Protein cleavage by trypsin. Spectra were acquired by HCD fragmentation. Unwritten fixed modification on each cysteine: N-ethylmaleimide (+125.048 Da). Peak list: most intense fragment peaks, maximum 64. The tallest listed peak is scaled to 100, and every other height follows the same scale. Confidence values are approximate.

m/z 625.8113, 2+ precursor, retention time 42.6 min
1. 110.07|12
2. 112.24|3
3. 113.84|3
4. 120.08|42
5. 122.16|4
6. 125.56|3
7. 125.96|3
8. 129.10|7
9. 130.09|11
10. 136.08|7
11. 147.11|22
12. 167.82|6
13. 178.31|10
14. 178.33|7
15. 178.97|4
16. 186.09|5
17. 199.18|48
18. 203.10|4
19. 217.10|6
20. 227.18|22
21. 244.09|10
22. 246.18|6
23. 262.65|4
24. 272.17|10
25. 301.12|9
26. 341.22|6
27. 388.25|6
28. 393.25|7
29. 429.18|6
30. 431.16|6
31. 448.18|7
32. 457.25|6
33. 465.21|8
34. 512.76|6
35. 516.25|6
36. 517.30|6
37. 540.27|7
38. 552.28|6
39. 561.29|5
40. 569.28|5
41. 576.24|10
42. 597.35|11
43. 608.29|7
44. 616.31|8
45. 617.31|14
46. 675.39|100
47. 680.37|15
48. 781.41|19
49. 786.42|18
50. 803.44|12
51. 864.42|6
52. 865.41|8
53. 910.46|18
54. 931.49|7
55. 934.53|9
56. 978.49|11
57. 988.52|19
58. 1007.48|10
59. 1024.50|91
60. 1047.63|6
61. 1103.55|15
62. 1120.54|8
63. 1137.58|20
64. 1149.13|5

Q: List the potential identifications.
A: FN(deam)GQQPANFVK
Probability: 0.99
Not ruled out: none close

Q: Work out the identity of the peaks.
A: 147.11 y1; 246.18 y2; 393.25 y3; 675.39 y6; 803.44 y7; 931.49 y8; 988.52 y9; 1103.55 y10; 552.28 y10++; 448.18 b4; 576.24 b5; 129.10 y1-H2O; 130.09 y1-NH3; 786.42 y7-NH3; 431.16 b4-NH3; 617.31 p-NH3++; 301.12 internal-N(deam)GQ; 120.08 F immonium